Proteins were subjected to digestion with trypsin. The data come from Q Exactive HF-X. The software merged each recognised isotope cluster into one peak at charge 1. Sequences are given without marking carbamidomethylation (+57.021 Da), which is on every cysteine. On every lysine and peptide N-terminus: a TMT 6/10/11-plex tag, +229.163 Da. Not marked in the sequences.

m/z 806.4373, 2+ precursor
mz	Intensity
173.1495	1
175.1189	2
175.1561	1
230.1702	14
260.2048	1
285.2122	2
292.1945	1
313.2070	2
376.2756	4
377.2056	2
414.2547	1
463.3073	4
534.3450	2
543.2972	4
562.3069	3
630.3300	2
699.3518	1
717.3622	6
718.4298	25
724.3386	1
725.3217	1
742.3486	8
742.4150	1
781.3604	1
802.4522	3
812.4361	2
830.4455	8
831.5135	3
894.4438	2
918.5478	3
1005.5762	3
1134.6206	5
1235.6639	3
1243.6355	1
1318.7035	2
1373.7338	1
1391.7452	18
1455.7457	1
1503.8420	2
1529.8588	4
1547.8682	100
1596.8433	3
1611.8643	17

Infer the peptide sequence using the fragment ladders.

Neutral mass 1610.860 Da (precursor m/z 806.4373, 2+).

Here is the y series, read from the C-terminus and starting from water plus a proton (19.018):
y1 376.2756: +357.2578 = K(+229.16)
y2 463.3073: +87.0317 = S
y3 534.3450: +71.0377 = A
y5 718.4298: +184.0848 = a gap, perhaps P + S
y6 831.5135: +113.0837 = L/I
y7 918.5478: +87.0343 = S
y8 1005.5762: +87.0284 = S
y9 1134.6206: +129.0444 = E
y10 1235.6639: +101.0433 = T
What is left from the last y ion to MH+: 376.20 = M(+15.99) with the terminal +229.16

From the N-terminus, the b series, with one proton (1.007) as its origin:
b1 377.2056: +376.1983 = M(+15.99) with the terminal +229.16
b? 781.3604: +404.1548 = a stretch that the mass alone does not identify
b? 894.4438: +113.0834 = L/I

So far the sequence reads M(+15.99)TESSL{184.0848}ASK, with masses in place of the unread parts. Leu and Ile weigh the same, so both are written L.

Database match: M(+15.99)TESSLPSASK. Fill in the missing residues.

184.0848 = PS (calculated 184.085)
The whole peptide comes to 1610.859 Da, against 1610.860 measured.

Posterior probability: 0.99
Peak labels: 376.28: y1, 463.31: y2, 534.35: y3, 718.43: y5, 831.51: y6, 918.55: y7, 1005.58: y8, 1134.62: y9, 1235.66: y10, 377.21: b1, 781.36: b5, 894.44: b6, 414.25: b2-CH4SO, 543.30: b3-CH4SO, 630.33: b4-CH4SO, 717.36: b5-CH4SO, 830.45: b6-CH4SO, 1611.86: precursor, 230.17: cleaved tag